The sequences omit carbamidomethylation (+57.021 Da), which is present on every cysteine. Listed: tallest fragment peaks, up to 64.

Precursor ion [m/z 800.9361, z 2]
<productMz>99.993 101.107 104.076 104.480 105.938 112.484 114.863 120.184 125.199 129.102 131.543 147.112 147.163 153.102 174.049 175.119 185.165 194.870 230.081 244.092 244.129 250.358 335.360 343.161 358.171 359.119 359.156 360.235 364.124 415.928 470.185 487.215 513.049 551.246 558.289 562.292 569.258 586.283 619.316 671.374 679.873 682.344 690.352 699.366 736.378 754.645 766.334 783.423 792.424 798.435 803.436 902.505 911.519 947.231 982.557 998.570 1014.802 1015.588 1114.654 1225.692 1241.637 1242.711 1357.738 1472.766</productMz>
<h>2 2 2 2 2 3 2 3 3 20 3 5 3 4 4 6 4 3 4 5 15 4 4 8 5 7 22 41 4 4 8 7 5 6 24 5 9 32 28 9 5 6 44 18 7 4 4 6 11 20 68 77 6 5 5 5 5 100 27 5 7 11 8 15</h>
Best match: KDDQVIVLAGSDKGR (firm)
Mods: none
Monoisotopic mass: 1599.8580 Da
Mass error: -0.2 ppm
Backbone bonds with an ion: 12 of 14
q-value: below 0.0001
From protein: Large ribosomal subunit protein uL24 (rplX, A0A0S3UJ97)
Protein positions: 15-29
Neutral mass: 1599.858 Da
Stretches of unproven order: S11-D12, K13-G14
What each peak is:
101.107  a1
175.119  y1
244.092  internal DQ
244.129  b2
343.161  internal DQV
359.119  internal DDQ
359.156  b3
360.235  y3
470.185  b4-NH3
487.215  b4
558.289  a5
562.292  y5
569.258  b5-NH3
586.283  b5
619.316  y6
671.374  a6
682.344  b6-NH3
690.352  y7
699.366  b6
792.424  parent-NH3 2+
798.435  b7
803.436  y8
902.505  y9
911.519  b8
982.557  b9
998.570  y10-NH3
1015.588  y10
1114.654  y11
1225.692  y12-NH3
1241.637  b12
1242.711  y12
1357.738  y13
1472.766  y14

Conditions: In terms of species, the sample is from Prevotella intermedia ATCC 25611 = DSM 20706. Sample conditions: strain: ATCC 25611; medium: brain-heart infusion and tryptic soy broth with hemin, vitamin K and cysteine; time: 24 h growth. The digestion used trypsin. The spectra were recorded on Orbitrap Fusion Lumos.